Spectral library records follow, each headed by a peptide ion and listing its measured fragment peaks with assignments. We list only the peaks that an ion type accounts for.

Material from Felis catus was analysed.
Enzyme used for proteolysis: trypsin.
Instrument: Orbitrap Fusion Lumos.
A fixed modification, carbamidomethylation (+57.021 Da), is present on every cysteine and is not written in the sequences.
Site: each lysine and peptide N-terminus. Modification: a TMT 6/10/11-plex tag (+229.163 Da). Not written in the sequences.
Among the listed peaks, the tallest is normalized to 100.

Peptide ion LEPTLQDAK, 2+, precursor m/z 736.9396
    230.170 98 [intact tag]
    315.259 28 [a(1)]
    343.254 53 [b(1)]
    376.276 33 [y(1)]
    444.303 28 [a(2)]
    447.313 87 [y(2)]
    472.297 89 [b(2)]
    555.277 5 [int(PTLQD)]
    562.340 14 [y(3)]
    670.395 7 [b(4)]
    690.400 14 [y(4)]
    727.932 15 [parent-H2O^2]
    755.485 7 [a(5)]
    783.479 18 [b(5)]
    803.483 12 [y(5)]
    904.528 10 [y(6)]
    911.540 10 [b(6)]
    984.555 5 [y(7)-NH3]
    1001.581 100 [y(7)]
    1026.565 54 [b(7)]
    1097.602 7 [b(8)]
    1112.608 13 [y(8)-H2O]
    1130.617 33 [y(8)]
Confidence: 0.99